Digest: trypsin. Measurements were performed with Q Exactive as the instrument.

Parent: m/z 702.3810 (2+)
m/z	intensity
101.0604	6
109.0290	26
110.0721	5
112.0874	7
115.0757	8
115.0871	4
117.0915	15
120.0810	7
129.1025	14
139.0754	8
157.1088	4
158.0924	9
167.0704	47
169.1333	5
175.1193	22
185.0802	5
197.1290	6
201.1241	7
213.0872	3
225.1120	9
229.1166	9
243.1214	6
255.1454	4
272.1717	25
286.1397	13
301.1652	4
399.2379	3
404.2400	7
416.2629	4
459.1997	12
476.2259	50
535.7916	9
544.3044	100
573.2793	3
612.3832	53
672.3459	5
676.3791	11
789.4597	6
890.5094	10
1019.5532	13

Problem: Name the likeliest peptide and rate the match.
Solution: IDGVETIFKEPR
Match confidence: firm

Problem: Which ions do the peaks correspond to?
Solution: {"Imm-R-NH3": 112.0874, "Imm-F": 120.0810, "y1-H2O": 157.1088, "y1-NH3": 158.0924, "y1": 175.1193, "a2": 201.1241, "b2": 229.1166, "y2-NH3": 255.1454, "y2": 272.1717, "b3": 286.1397, "y5": 676.3791, "y6": 789.4597, "y7": 890.5094, "y8": 1019.5532}

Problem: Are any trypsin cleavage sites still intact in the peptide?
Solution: 1, on the C-terminal side of K9.

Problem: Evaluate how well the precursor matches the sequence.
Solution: Calculated m/z 702.3801 implies an error of +1.3 ppm.

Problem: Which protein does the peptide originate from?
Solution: Cytochrome bc1 complex Rieske iron-sulfur subunit (qcrA, I7GD61), residues 62 to 73; it is shared, with other genes numbering 1.